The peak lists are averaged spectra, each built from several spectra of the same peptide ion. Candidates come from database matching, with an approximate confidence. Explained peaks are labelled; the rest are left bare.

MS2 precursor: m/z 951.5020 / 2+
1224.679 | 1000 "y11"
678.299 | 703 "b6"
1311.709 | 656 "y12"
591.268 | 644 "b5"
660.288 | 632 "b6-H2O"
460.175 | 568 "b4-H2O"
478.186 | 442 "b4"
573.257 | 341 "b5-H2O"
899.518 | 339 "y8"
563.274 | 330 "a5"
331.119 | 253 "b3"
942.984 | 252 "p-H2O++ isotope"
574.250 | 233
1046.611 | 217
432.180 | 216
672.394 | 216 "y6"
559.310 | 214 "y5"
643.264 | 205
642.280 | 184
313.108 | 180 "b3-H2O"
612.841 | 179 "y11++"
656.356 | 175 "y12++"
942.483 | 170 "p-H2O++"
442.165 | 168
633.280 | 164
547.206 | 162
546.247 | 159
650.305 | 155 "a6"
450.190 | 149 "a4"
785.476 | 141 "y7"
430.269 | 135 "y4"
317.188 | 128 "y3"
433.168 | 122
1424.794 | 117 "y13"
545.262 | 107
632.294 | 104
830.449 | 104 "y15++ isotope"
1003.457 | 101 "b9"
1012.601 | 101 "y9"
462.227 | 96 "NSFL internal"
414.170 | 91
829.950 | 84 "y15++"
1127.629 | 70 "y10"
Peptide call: ENSFLSPDINLLELAAR, probability 0.99
PTMs: none
Elemental formula: C84H136N22O28
Matched intensity: 80%
Backbone bonds with an ion: 13 of 16
Order taken from the database: E1-N2, A15-R17

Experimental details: The sample was sourced from Zea mays. These are CID spectra.